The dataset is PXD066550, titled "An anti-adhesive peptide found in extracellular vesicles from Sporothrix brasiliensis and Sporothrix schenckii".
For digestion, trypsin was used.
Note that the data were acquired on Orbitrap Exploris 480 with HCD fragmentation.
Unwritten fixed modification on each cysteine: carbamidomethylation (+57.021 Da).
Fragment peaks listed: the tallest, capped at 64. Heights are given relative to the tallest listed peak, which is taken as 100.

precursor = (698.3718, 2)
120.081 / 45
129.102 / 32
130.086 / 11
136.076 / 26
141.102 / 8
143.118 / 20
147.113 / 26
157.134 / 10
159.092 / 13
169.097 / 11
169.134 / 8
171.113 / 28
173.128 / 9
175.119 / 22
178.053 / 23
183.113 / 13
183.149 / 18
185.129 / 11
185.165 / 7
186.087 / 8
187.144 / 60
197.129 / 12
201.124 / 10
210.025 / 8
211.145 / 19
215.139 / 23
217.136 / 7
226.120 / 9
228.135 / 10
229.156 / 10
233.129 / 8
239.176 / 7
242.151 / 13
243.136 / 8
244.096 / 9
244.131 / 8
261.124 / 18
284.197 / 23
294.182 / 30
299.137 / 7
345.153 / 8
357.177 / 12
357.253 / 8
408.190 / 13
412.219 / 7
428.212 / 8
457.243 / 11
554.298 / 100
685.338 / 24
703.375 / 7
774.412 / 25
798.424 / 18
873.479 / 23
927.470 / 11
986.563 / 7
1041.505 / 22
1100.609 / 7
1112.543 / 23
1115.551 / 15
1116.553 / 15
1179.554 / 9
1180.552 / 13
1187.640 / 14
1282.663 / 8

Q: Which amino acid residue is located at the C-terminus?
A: Lysine, symbol K.

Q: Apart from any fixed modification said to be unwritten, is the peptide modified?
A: No, there is none to report.

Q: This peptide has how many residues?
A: 12 residues long.

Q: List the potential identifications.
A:
#1 LGLANELMPYFK (prob. 99%)

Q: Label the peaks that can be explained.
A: [(120.08, "Imm-F"), (129.10, "y1-H2O"), (130.09, "y1-NH3"), (136.08, "Imm-Y"), (143.12, "a2"), (147.11, "y1"), (157.13, "internal LA-CO"), (171.11, "b2"), (185.13, "internal LA"), (186.09, "internal AN"), (215.14, "internal EL-CO"), (233.13, "internal PY-CO"), (242.15, "internal GLA"), (243.14, "internal EL"), (261.12, "internal PY"), (284.20, "b3"), (294.18, "y2"), (357.18, "internal NEL"), (408.19, "internal PYF"), (428.21, "internal LANE"), (457.24, "y3"), (554.30, "y4"), (685.34, "y5"), (798.42, "y6"), (927.47, "y7"), (1041.51, "y8"), (1112.54, "y9"), (1282.66, "y11")]